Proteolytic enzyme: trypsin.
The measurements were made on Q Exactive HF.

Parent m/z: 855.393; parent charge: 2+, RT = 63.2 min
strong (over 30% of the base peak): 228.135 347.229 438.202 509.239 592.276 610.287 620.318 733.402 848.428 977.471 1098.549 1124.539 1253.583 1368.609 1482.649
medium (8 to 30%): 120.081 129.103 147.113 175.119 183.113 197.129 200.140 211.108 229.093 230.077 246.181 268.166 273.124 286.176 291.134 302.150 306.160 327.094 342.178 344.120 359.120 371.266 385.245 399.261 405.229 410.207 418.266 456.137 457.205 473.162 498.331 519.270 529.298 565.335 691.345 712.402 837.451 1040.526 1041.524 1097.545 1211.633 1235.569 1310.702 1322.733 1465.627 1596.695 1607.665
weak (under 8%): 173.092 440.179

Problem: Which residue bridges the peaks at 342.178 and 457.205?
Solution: They sit 115.027 apart, and that matches aspartate (D) (residue mass 115.027).

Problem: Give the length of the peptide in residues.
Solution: 14 amino acid residues.

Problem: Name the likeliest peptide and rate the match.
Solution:
- INNDEFEDLTNVMR 99%

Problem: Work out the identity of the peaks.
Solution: 1124.539: y9; 977.471: y8; 848.428: y7; 733.402: y6; 1253.583: y10; 228.135: b2; 620.318: y5; 1482.649: y12; 1368.609: y11; 306.160: y2; 175.119: y1; 120.081: imm F; 519.270: y4; 230.077: int. ND; 359.120: int. NDE; 457.205: b4; 211.108: b2-NH3; 344.120: int. NND; 229.093: int. NN; 473.162: int. NNDE; 1596.695: y13; 1235.569: y10-H2O; 405.229: y3; 200.140: a2; 1465.627: y12-NH3; 342.178: b3; 440.179: b4-NH3

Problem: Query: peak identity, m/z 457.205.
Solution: Ion b4 is the peak at m/z 457.205: the first 4 residues (INND), charge 1+.

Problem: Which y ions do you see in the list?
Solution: y1, y2, y3, y4, y5, y6, y7, y8, y9, y10, y11, y12 and y13.